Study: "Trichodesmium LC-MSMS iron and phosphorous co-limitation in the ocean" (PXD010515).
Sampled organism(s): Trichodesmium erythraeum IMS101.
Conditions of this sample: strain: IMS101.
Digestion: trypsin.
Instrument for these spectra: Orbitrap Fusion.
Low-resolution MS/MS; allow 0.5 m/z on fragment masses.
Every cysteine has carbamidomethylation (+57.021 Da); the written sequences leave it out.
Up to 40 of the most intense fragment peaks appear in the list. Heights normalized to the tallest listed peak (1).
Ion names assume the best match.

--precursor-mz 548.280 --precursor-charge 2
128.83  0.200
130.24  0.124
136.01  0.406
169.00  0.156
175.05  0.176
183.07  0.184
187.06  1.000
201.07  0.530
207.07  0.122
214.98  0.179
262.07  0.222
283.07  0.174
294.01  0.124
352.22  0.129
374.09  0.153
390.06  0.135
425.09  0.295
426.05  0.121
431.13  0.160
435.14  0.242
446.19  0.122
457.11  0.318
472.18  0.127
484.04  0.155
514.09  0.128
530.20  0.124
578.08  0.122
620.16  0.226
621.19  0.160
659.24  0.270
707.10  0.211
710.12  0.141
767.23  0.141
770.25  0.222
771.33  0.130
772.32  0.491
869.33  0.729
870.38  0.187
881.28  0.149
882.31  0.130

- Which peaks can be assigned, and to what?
  y2 +FK	294.01
y3 +Y	457.11
y4 +Y	620.16
y5 +F	767.23
y6 +N	881.28
b2 +TL	214.98
a2	187.06
imm Y	136.01

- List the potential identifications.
  - TLNFYYFK (0.99)

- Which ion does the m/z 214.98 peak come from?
  m/z 214.98 is assigned as b2, that is, the first 2 residues (TL), charge 1+.

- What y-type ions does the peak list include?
  y2, y3, y4, y5 and y6.

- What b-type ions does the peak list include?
  b2.

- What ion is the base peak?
  You are looking at a2 at m/z 187.06, which corresponds to the first 2 residues (TL), charge 1+, minus CO.